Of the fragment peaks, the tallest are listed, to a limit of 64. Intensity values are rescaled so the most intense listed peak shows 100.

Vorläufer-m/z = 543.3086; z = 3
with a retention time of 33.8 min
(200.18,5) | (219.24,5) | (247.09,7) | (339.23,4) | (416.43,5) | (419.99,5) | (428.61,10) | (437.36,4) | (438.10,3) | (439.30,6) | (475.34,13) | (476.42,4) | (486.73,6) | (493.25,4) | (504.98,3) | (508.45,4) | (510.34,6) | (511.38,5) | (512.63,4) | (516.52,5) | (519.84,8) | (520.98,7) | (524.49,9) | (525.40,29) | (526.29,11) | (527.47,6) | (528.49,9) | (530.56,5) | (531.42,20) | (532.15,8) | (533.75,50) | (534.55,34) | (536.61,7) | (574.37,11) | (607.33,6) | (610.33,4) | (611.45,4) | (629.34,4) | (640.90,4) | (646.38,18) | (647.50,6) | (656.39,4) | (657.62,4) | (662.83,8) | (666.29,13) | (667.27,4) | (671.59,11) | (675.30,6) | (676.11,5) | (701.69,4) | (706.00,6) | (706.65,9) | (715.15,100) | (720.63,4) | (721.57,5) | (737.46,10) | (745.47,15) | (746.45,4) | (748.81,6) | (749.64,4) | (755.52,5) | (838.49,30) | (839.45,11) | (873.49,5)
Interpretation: AKSQLQVQVDDLKR
Confidence: 0.99
Modified residues: none
Molecular formula: C69H122N22O23
Monoisotopic mass: 1626.9053 Da
Cleavages seen: 10 of 13
From protein: Paramyosin (CGI_10001653, K1QTC1)
Location: 283-296
Protein's organism: Magallana gigas
Stretches of unproven order: Q4-L5, L12-R14
Assignments: {"y3 +LKR": 416.43, "y4 +D": 531.42, "y5 +D": 646.38, "y6 +V": 745.47, "y7 +Q": 873.49, "y7²⁺": 437.36, "y11²⁺": 671.59, "y12²⁺ +S": 715.15, "y13³⁺ +K": 519.84, "b2 +AK": 200.18, "b5 +SQL": 528.49, "b6 +Q": 656.39, "b7 +V": 755.52, "b5-H2O": 510.34, "b7-H2O": 737.46, "y5 M+1": 647.50, "y6 M+1": 746.45}

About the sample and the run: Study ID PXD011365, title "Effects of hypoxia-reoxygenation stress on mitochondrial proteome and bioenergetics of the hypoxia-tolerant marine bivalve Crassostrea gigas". The sample originates from Magallana gigas. Enzyme: trypsin. For these spectra the fragmentation method was CID. Expect fragment mass errors of up to 0.5 m/z.